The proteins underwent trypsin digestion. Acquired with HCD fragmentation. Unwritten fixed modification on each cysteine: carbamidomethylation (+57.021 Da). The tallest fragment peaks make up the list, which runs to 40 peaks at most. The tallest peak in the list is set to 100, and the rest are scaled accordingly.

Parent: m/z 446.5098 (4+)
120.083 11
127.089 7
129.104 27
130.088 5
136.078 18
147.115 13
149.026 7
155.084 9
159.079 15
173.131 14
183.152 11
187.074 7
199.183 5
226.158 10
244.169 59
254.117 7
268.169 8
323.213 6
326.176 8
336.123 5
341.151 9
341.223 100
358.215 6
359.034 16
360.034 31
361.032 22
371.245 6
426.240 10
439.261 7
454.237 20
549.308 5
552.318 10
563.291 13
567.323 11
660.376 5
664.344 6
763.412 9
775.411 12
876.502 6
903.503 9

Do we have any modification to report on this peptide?
No reportable modification.

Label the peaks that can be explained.
y1 +K (147.115), y2 +P (244.169), y3 +P (341.223), y6 +GYV (660.376), y7 +D (775.411), y8 +K (903.503), y10++ +SL (552.318), b2 +DA (187.074), b4 +GP (341.151), b5 +L (454.237), b6 +L (567.323), y1-H2O (129.104), y1-NH3 (130.088), y2-H2O (226.158), y3-H2O (323.213), b6-H2O (549.308), a2 (159.079), a5 (426.240), internal GP-CO (127.089), internal GP (155.084), internal GPL (268.169), internal DGY (336.123), imm Y (136.078)

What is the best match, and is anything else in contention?
DAGPLLISLKDGYVPPK 99%

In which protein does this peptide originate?
Coronin-1A (CORO1A, P31146), residues 384 to 400.